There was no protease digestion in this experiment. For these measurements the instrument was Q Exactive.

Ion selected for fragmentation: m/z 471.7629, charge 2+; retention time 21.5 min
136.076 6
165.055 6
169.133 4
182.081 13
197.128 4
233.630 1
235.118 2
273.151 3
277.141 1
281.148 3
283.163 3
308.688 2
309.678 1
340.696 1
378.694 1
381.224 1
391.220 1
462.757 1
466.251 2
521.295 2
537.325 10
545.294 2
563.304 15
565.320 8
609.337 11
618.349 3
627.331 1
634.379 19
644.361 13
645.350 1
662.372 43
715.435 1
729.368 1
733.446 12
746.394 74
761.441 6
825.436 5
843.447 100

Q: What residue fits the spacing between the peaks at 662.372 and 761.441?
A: Here the gap is 99.069, a match for valine (V) with its residue mass of 99.068.

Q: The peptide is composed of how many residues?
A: The peptide has 8 residues.

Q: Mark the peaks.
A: 182.081 y1 +Y, 281.148 y2 +V, 609.337 y5 +RAT, 746.394 y6 +H, 843.447 y7 +P, 197.128 b2 +VP, 662.372 b6, 761.441 b7 +V, 381.224 b7++, 729.368 y6-NH3, 825.436 y7-H2O, 644.361 b6-H2O, 645.350 b6-NH3, 169.133 a2, 634.379 a6, 733.446 a7, 462.757 prec-H2O++, 235.118 int PH, 391.220 int PHR, 466.251 int HRAT, 563.304 int PHRAT, 136.076 imm. Y

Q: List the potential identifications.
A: VPHRATVY [secure]

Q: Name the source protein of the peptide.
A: Protein arginine N-methyltransferase 7 (PRMT7, Q9NVM4), residues 174 to 181.

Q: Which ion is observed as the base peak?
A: At m/z 843.447 the ion is y7, which denotes the last 7 residues (PHRATVY), charge 1+.